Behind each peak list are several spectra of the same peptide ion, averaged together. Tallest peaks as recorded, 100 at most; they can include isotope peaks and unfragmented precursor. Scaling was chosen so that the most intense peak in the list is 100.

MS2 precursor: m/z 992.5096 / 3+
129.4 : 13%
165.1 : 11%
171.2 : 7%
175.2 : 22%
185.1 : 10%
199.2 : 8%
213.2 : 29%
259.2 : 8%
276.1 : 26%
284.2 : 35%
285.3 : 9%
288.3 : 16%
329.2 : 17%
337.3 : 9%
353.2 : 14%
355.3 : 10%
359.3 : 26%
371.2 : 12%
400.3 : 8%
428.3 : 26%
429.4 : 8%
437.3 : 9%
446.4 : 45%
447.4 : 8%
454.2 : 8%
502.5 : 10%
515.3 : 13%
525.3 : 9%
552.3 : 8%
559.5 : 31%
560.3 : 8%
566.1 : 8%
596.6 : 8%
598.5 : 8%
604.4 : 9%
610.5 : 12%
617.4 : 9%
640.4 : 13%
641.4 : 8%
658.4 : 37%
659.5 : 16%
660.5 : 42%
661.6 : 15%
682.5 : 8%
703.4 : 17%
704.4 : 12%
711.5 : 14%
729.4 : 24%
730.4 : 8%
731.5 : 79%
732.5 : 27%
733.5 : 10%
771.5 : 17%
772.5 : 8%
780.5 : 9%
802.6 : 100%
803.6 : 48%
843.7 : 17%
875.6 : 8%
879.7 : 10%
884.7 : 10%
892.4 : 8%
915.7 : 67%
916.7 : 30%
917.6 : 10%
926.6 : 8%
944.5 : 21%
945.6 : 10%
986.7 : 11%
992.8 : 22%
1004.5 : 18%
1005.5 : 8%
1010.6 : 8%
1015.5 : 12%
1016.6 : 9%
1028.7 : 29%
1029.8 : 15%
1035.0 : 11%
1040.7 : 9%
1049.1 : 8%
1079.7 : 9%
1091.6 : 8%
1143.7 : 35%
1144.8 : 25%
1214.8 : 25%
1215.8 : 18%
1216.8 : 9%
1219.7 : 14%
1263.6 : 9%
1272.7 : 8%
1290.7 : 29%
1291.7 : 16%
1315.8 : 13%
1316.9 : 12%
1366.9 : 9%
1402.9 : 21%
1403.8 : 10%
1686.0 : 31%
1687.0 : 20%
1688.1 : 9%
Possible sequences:
#1 FQPAC(cam)VSTLSGAAPDASTADLLAATLSALR	99%
Modified residues: carbamidomethylation on C5
Formula: C128H211N35O44S
Monoisotopic mass: 2974.5070 Da
Share of listed intensity explained: 63%
Stretches of unproven order: F1-Q2, P3-C5, S7-L9, G11-A12, P14-A16
Annotation:
- 171.2: y3-H2O^2
- 175.2: y1
- 259.2: b2-NH3
- 276.1: b2
- 288.3: y2
- 355.3: b3-H2O
- 359.3: y3
- 428.3: y4-H2O
- 446.4: y4
- 447.4: y4 M+1
- 559.5: y5
- 560.3: y5 M+1
- 604.4: b5
- 658.4: y13^2
- 660.5: y6
- 661.6: y6 M+1
- 703.4: b6
- 731.5: y7
- 732.5: y7 M+1
- 802.6: y8
- 803.6: y8 M+1
- 843.7: y17^2
- 915.7: y9
- 916.7: y9 M+1
- 1004.5: b9
- 1005.5: b9 M+1
- 1010.6: y10-H2O
- 1028.7: y10
- 1029.8: y10 M+1
- 1091.6: b10
- 1143.7: y11
- 1144.8: y11 M+1
- 1214.8: y12
- 1215.8: y12 M+1
- 1219.7: b12
- 1272.7: b13-H2O
- 1290.7: b13
- 1291.7: b13 M+1
- 1315.8: y13
- 1316.9: y13 M+1
- 1402.9: y14
- 1403.8: y14 M+1
- 1686.0: y17
- 1687.0: y17 M+1

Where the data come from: The material is from Zea mays. Peptides were fragmented with HCD. The fragment scans are low resolution (about ±0.5 m/z).